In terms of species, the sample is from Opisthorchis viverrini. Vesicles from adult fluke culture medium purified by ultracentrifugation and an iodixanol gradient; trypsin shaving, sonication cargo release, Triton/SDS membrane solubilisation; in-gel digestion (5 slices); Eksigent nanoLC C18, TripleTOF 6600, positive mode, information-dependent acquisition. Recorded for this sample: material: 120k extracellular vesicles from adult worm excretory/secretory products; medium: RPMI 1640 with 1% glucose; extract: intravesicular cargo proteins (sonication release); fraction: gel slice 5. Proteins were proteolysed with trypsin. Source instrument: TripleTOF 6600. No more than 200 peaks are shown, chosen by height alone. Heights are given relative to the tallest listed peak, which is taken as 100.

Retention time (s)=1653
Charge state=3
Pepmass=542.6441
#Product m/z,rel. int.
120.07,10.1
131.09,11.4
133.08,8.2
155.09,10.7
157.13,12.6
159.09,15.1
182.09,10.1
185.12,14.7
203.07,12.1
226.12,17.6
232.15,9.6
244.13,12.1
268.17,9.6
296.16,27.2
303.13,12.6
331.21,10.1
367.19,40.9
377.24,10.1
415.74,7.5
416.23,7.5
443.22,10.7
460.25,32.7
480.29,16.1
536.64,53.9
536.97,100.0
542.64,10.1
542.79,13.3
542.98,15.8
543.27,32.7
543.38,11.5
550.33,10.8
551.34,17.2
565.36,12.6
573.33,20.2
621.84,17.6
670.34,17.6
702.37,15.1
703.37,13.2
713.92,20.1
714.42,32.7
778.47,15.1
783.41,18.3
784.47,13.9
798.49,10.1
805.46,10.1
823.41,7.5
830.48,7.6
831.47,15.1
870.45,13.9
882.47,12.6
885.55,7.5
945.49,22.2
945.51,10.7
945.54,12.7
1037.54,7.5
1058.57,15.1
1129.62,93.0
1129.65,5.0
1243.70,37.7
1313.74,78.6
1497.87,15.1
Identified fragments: 331.21 (y3 +VGR), 460.25 (y4 +E), 573.33 (y5 +I), 702.37 (y6 +E), 830.48 (y7 +K), 415.74 (y7^2), 945.51 (y8 +D), 1058.57 (y9 +I), 1129.62 (y10 +A), 621.84 (y11^2 +L), 1313.74 (y12 +A), 713.92 (y13^2 +I), 1497.87 (y14 +A), 443.22 (y4-NH3), 182.09 (b2-H2O), 296.16 (b3-NH3), 367.19 (b4-NH3), 480.29 (b5-NH3), 550.33 (b6-H2O), 551.34 (b6-NH3), 778.47 (b8-H2O), 536.64 (precursor-H2O^3), 536.97 (precursor-NH3^3), 542.64 (precursor^3), 244.13 (internal-DK), 703.37 (y6 isotope), 714.42 (y13^2 isotope)
Best candidate: QAIALAIDKEIEVGR
Match confidence: 0.99
Modified residues: none | Chemical formula: C71H124N20O23 | Monoisotopic mass: 1624.9148 Da | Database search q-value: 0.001 | Neutral mass: 1624.910 Da | Order taken from the database: V13-R15